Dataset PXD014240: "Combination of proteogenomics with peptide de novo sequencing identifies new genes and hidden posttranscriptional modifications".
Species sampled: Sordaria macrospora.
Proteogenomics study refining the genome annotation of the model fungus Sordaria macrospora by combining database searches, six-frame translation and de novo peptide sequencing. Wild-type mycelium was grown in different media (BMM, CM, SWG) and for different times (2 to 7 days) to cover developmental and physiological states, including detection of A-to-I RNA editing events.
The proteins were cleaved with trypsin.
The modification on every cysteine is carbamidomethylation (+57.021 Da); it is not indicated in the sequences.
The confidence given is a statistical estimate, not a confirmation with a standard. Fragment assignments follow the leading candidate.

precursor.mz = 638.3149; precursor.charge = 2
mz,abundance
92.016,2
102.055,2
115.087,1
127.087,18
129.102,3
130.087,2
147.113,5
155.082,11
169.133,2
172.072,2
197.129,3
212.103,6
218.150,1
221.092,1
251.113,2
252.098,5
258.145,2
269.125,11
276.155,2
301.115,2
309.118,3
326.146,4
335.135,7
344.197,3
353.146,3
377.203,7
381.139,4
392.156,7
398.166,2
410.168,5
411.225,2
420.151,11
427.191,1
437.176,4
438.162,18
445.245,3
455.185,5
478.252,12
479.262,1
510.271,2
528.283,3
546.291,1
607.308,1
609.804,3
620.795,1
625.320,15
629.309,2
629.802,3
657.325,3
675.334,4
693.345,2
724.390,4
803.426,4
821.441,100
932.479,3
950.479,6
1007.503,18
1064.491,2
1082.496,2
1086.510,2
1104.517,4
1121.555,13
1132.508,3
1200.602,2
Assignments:
| m/z | ion |
|---|---|
| 147.113 | y1 +K |
| 276.155 | y2 +E |
| 377.203 | y3 +T |
| 478.252 | y4 +T |
| 625.320 | y5 +F |
| 724.390 | y6 +V |
| 821.441 | y7 +P |
| 411.225 | y7(2+) |
| 950.479 | y8 +E |
| 1007.503 | y9 +G |
| 1121.555 | y10 +N |
| 609.804 | y11(2+) +P |
| 155.082 | b2 +GP |
| 269.125 | b3 +N |
| 326.146 | b4 +G |
| 455.185 | b5 +E |
| 129.102 | y1-H2O |
| 130.087 | y1-NH3 |
| 258.145 | y2-H2O |
| 607.308 | y5-H2O |
| 803.426 | y7-H2O |
| 932.479 | y8-H2O |
| 1104.517 | y10-NH3 |
| 251.113 | b3-H2O |
| 252.098 | b3-NH3 |
| 309.118 | b4-NH3 |
| 437.176 | b5-H2O |
| 438.162 | b5-NH3 |
| 127.087 | a2 |
| 427.191 | a5 |
| 629.309 | parent-H2O(2+) |
| 629.802 | parent-NH3(2+) |
| 169.133 | int PV-CO |
| 172.072 | int NG |
| 197.129 | int PV |
| 212.103 | int PN |
| 301.115 | int NGE |
| 344.197 | int PVF |
| 398.166 | int PNGE |
| 445.245 | int PVFT |
| 546.291 | int PVFTT |
| 675.334 | int PVFTTE |
| 102.055 | E immonium |
ID: GPNGEPVFTTEK - 99%
Modified residues: none; Elemental formula: C56H86N14O20; Mass error: +0.8 ppm; Explained intensity: 83%; Source protein: AB hydrolase-1 domain-containing protein (SMACR_06471, A0A8S8ZKK3); Residues: 235-246; Neutral mass: 1274.615 Da